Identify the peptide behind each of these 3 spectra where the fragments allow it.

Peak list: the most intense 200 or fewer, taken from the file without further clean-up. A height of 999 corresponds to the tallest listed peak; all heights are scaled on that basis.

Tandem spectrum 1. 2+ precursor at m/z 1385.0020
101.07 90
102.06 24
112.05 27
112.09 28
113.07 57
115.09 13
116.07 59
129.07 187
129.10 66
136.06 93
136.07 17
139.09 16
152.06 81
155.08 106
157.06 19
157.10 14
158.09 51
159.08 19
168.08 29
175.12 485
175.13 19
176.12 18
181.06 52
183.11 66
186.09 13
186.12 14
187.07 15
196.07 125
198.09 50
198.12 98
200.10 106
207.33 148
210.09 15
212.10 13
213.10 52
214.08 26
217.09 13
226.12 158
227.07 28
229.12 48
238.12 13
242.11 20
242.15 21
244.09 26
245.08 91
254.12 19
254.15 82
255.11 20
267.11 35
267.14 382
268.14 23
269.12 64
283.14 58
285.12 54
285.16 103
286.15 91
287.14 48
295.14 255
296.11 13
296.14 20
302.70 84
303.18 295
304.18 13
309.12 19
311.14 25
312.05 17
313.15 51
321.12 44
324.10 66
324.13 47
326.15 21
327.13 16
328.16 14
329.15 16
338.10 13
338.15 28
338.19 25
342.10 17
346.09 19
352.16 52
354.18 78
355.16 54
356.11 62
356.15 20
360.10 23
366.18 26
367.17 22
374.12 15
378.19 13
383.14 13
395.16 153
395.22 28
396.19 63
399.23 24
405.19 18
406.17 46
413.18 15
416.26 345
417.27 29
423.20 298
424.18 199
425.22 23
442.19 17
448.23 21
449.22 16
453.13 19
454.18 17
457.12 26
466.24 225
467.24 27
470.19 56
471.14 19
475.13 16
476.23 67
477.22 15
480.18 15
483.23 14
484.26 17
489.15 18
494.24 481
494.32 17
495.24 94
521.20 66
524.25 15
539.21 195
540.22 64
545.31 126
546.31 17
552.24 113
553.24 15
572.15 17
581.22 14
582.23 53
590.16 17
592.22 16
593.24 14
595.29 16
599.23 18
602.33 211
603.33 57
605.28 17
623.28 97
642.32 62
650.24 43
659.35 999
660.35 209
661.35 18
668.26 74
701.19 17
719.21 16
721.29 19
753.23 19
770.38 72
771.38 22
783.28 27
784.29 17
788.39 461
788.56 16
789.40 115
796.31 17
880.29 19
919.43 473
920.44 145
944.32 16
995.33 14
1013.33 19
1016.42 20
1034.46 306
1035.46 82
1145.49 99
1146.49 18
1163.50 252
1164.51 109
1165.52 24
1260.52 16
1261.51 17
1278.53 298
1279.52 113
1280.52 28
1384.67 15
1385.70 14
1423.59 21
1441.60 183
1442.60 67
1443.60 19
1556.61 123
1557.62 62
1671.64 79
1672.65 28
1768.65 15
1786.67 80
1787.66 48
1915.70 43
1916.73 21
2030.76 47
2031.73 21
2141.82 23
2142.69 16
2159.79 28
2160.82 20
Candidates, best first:
1) GAASS[Phospho]GVEDEDDDYDEDMEGGELQR [95%]
Formula: C105H158N29O55PS
Calculated mass: 2767.9916 Da
Explained intensity: 54%
From protein: Wdr1p (NCU00650, Q7SI02)
Organism: Neurospora crassa
Measured neutral mass: 2767.989 Da
Peak annotations: 101.07 a2, 102.06 immonium E, 112.09 immonium R-17, 129.07 b2, 129.10 GV-28 internal, 136.07 immonium Y, 157.10 GV internal, 158.09 y1-17, 159.08 AS internal, 175.12 y1, 176.12 y1 M+1, 187.07 EG internal, 200.10 b3, 227.07 ED-18 internal, 229.12 VE internal, 242.15 LQ internal, 244.09 EGG internal, 245.08 ED internal, 269.12 b4-18, 286.15 y2-17, 287.14 b4, 303.18 y2, 304.18 y2 M+1, 324.10 S[Phospho]GV internal, 342.10 DED-18 internal, 356.11 EDE-18 internal, 356.15 b5-98, 360.10 DED internal, 374.12 EDE internal, 399.23 y3-17, 413.18 b6-98, 416.26 y3, 417.27 y3 M+1, 475.13 DEDD internal, 489.15 EDED internal, 545.31 y4, 546.31 y4 M+1, 592.22 b7-18, 602.33 y5, 603.33 y5 M+1, 642.32 y6-17, 659.35 y6, 660.35 y6 M+1, 661.35 y6 M+2, 770.38 y7-18, 771.38 y7-18 M+1, 788.39 y7, 789.40 y7 M+1, 919.43 y8, 920.44 y8 M+1, 1034.46 y9, 1035.46 y9 M+1, 1145.49 y10-18, 1146.49 y10-18 M+1, 1163.50 y10, 1164.51 y10 M+1, 1260.52 y11-18, 1261.51 y11-17, 1278.53 y11, 1423.59 y12-18, 1441.60 y12, 1442.60 y12 M+1, 1443.60 y12 M+2, 1556.61 y13, 1557.62 y13 M+1, 1671.64 y14, 1672.65 y14 M+1, 1768.65 y15-18, 1786.67 y15, 1787.66 y15 M+1, 1915.70 y16, 2030.76 y17, 2159.79 y18

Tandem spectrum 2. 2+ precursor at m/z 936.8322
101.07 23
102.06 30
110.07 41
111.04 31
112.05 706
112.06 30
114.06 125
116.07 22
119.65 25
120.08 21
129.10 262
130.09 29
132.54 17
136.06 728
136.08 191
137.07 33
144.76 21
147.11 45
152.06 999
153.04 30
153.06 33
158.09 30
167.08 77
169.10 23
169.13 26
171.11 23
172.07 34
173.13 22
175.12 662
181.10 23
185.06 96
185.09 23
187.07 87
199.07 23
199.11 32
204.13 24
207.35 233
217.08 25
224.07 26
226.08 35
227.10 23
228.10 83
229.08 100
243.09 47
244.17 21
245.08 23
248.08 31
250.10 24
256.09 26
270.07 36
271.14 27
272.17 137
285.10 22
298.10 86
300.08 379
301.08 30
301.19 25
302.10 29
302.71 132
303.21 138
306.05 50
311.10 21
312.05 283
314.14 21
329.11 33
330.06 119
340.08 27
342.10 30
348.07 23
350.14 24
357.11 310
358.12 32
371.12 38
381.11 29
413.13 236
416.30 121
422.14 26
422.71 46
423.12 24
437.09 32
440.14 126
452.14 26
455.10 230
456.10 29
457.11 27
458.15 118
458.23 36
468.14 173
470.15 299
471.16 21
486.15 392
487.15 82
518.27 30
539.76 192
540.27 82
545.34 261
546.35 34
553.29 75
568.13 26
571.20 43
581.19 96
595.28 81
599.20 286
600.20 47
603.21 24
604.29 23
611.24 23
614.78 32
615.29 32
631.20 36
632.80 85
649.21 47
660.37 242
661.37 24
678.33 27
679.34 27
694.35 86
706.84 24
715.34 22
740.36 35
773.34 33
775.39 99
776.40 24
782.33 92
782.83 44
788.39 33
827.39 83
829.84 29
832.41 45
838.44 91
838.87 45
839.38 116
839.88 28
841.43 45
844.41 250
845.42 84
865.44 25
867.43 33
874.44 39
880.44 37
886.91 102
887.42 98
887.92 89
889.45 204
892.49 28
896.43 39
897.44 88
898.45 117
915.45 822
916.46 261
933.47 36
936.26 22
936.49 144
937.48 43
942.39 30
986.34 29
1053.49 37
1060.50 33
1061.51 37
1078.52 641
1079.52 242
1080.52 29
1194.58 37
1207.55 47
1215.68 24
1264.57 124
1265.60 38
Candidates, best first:
1) [Acetyl]-ADS[Phospho]DGEYAS[Phospho]DDELKR [99%]
Formula: C69H107N19O38P2
Calculated mass: 1871.6500 Da
Explained intensity: 38%
From protein: General transcription and DNA repair factor IIH (NCU01831, Q1K578)
Organism: Neurospora crassa
Measured neutral mass: 1871.650 Da
Peak annotations: 102.06 immonium E, 114.06 b1, 136.08 immonium Y, 158.09 y1-17, 175.12 y1, 229.08 b2, 298.10 b3-98, 302.10 DGE internal, 303.21 y2, 350.14 GEY internal, 413.13 b4-98, 416.30 y3, 422.71 y7-98^2+, 458.23 y8-98^2+, 470.15 b5-98, 471.16 b5-98 M+1, 539.76 y9-98^2+, 540.27 y9-98^2+ M+1, 545.34 y4, 546.35 y4 M+1, 568.13 b5, 599.20 b6-98, 600.20 b6-98 M+1, 604.29 y10-98^2+, 632.80 y11-98^2+, 660.37 y5, 661.37 y5 M+1, 775.39 y6, 776.40 y6 M+1, 844.41 y7-98, 845.42 y7-98 M+1, 915.45 y8-98, 916.46 y8-98 M+1, 942.39 y7, 1078.52 y9-98, 1079.52 y9-98 M+1, 1080.52 y9-98 M+2, 1207.55 y10-98, 1264.57 y11-98

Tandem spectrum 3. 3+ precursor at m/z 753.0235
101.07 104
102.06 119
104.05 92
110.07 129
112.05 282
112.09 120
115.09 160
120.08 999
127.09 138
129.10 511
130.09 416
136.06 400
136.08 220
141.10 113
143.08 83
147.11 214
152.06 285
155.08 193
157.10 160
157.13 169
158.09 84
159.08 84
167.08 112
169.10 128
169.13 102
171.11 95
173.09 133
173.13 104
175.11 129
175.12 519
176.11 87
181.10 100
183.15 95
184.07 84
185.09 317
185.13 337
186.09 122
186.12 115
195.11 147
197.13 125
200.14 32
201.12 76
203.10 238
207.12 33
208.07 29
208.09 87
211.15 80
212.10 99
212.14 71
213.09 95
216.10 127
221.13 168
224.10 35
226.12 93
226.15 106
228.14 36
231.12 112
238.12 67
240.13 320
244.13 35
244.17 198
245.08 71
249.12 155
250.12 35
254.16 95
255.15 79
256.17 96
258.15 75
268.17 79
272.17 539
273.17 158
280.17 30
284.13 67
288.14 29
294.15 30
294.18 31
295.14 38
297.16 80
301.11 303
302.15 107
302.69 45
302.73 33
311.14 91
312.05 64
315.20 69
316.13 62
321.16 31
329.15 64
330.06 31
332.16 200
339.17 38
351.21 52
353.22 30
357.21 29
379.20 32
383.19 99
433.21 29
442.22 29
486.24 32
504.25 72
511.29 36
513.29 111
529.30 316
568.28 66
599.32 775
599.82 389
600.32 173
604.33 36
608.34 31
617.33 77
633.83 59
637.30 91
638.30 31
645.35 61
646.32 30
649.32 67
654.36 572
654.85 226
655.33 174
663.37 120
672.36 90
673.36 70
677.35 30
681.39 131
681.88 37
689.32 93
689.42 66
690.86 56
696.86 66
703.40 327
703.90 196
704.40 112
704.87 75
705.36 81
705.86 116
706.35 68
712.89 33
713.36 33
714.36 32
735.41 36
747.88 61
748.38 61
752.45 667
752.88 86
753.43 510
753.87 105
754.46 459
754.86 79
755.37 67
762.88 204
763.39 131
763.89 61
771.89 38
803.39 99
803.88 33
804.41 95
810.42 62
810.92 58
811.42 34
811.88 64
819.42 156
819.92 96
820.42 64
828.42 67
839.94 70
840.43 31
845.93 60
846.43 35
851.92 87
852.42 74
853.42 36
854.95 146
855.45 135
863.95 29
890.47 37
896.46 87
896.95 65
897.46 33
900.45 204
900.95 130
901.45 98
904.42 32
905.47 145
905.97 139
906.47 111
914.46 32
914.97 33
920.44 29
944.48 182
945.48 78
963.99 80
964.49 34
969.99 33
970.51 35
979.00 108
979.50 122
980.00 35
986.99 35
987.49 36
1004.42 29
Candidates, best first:
1) TTFTALNGSS[Phospho]PRPTEISNGAR [80%]
2) TTFTALNGS[Phospho]SPRPTEISNGAR [15%]
Localization is not certain.
From protein: Female fertility-7 (ff-7, Q1K622)
Organism: Neurospora crassa
Measured neutral mass: 2256.049 Da
Peak annotations under the best match: 102.06 immonium E, 112.09 immonium R-17, 120.08 immonium F, 158.09 y1-17, 175.11 a2, 175.12 y1, 185.09 b2-18, 203.10 b2, 332.16 b3-18, 433.21 b4-18, 486.24 y5-18, 504.25 y5, 599.32 y11^2+, 599.82 y11^2+ M+1, 600.32 y11^2+ M+2, 617.33 y6, 633.83 y12-98^2+, 677.35 y13-98^2+, 705.86 y14-98^2+, 706.35 y14-98^2+ M+1, 754.86 y14^2+, 755.37 y14^2+ M+1, 762.88 y15-98^2+, 763.39 y15-98^2+ M+1, 763.89 y15-98^2+ M+2, 771.89 b15-98^2+, 811.88 y15^2+, 819.42 y16-98^2+, 819.92 y16-98^2+ M+1, 820.42 y16-98^2+ M+2, 828.42 b16-98^2+, 854.95 y17-98^2+, 855.45 y17-98^2+ M+1, 905.47 y18-98^2+, 905.97 y18-98^2+ M+1, 906.47 y18-98^2+ M+2, 944.48 y9, 979.00 y19-98^2+, 979.50 y19-98^2+ M+1, 980.00 y19-98^2+ M+2

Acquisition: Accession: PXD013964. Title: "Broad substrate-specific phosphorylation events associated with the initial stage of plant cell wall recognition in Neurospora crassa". The sample was sourced from Neurospora crassa. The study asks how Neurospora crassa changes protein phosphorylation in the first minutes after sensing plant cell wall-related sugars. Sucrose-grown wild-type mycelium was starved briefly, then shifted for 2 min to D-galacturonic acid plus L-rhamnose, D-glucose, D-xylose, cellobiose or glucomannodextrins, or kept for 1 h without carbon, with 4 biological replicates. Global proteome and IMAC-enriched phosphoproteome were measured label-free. Experimental condition: strain: FGSC 2489; genotype: wild type; medium: Vogel's salts, pre-grown on 2% sucrose; treatment: D-xylose; dose: 2 mM; time: 2 minute; extract: IMAC phosphopeptide enrichment. Digestion of the proteins employed trypsin. Which instrument? Q Exactive.